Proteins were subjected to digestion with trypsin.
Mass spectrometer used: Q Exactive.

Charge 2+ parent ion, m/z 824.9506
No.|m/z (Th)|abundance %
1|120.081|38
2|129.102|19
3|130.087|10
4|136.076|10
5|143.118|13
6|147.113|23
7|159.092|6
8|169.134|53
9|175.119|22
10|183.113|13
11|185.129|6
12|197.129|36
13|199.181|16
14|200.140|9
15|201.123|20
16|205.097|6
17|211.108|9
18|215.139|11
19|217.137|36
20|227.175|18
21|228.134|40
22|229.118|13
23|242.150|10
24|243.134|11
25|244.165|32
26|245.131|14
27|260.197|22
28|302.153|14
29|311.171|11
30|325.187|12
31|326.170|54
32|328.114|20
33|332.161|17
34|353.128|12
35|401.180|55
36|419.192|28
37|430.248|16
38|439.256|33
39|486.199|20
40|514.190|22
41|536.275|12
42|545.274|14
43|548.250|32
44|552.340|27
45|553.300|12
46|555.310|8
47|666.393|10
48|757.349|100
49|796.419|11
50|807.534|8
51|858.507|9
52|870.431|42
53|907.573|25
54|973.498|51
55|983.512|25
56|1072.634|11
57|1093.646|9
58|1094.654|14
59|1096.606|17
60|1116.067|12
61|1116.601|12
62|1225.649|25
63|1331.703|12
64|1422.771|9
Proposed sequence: INPVELLIPDDWPK
Chance of being right: 0.99
PTMs: none
Formula: C78H121N17O22
Theoretical neutral mass: 1647.8872 Da
Share of listed intensity explained: 45%
Bonds covered: 11 of 13
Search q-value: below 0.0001
Precursor neutral mass: 1647.887 Da
Order not shown by the fragments: I1-N2, P9-D10
Peak annotations: 129.102 y1-H2O, 130.087 y1-NH3, 147.113 y1, 159.092 imm W, 200.140 a2, 211.108 b2-NH3, 228.134 b2, 244.165 y2, 311.171 int(NPV), 325.187 b3, 326.170 int(PVE), 328.114 int(PDD), 430.248 y3, 439.256 int(PVEL), 514.190 int(PDDW), 536.275 b5-NH3, 545.274 y4, 552.340 int(PVELL), 553.300 b5, 666.393 b6, 757.349 y6, 870.431 y7, 983.512 y8, 1096.606 y9, 1225.649 y10